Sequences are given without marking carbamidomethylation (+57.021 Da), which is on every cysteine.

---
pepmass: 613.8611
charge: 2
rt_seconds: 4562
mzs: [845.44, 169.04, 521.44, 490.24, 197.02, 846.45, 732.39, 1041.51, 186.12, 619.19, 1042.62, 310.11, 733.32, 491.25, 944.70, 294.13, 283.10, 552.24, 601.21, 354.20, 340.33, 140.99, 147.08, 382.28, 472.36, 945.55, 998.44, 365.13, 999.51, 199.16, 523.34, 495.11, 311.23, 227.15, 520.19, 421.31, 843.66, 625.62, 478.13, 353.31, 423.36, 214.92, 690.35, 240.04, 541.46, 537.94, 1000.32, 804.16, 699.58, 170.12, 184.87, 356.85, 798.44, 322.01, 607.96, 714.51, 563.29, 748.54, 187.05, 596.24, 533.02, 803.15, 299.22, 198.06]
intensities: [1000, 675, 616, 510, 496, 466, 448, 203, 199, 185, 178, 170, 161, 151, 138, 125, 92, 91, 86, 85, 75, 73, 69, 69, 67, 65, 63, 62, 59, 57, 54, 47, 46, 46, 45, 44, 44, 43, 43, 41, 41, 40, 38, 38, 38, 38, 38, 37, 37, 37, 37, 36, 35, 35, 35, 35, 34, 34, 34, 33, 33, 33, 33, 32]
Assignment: ANPVLLEPVFK
Posterior probability: 0.99
Modified residues: none; Error: +0.5 ppm; Bond coverage: 8 of 10; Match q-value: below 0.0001; From protein: Elongation factor G (fusA, D6GR12); Observed mass: 1225.708 Da
Labelled peaks: y(7) (845.44), b(2)-NH3 (169.04), y(9)^2 (521.44), y(4) (490.24), y(7)+i (846.45), y(6) (732.39), y(9) (1041.51), b(2) (186.12), y(5) (619.19), y(5)^2 (310.11), y(6)+i (733.32), y(4)+i (491.25), y(8) (944.70), y(2) (294.13), b(3) (283.10), y(5)-H2O (601.21), a(4) (354.20), y(1) (147.08), b(4) (382.28), y(8)+i (945.55), b(4)-NH3 (365.13), y(7)^2 (423.36)

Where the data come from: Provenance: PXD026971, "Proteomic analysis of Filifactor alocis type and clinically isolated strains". Organism of origin: Filifactor alocis. Sample conditions: material: cells; medium: fastidious anaerobe agar; time: 3 days; extract: tryptic digest (PreOmics iST). The protease here was trypsin. The peptide ions were fragmented by HCD; the mass spectrometer was Orbitrap Fusion. Fragment masses are of low resolution, good to about 0.5 m/z.